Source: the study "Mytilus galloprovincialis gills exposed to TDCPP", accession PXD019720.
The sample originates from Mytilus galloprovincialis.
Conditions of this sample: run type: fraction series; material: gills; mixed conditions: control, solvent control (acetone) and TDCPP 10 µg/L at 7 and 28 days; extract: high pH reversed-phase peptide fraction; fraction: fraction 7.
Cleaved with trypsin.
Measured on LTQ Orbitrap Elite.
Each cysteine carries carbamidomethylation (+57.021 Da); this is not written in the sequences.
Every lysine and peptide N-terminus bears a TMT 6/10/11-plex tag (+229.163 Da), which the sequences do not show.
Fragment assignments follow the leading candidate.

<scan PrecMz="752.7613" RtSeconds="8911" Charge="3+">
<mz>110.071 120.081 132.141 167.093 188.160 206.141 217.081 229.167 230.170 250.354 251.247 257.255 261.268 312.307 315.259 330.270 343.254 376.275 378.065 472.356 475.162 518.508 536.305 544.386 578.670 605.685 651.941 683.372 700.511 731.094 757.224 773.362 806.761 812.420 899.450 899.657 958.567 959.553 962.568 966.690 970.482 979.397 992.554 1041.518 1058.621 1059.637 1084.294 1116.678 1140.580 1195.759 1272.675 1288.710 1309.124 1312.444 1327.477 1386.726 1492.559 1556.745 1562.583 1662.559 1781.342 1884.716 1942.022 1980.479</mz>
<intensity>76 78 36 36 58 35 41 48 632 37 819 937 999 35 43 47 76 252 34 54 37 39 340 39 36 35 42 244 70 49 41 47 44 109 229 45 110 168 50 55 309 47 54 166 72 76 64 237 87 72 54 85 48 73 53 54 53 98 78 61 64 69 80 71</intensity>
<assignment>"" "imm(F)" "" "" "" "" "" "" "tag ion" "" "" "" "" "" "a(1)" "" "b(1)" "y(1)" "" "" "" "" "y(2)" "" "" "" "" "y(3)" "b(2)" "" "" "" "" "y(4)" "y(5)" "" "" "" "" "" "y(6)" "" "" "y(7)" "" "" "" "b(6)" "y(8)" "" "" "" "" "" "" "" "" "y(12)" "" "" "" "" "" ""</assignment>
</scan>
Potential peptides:
#1 IKIGMDVAASEFCK [very high]
Modified residues: only the fixed ones
Calculated monoisotopic mass: 2255.2626 Da
Mass error: -0.2 ppm
Intensity explained: 36%
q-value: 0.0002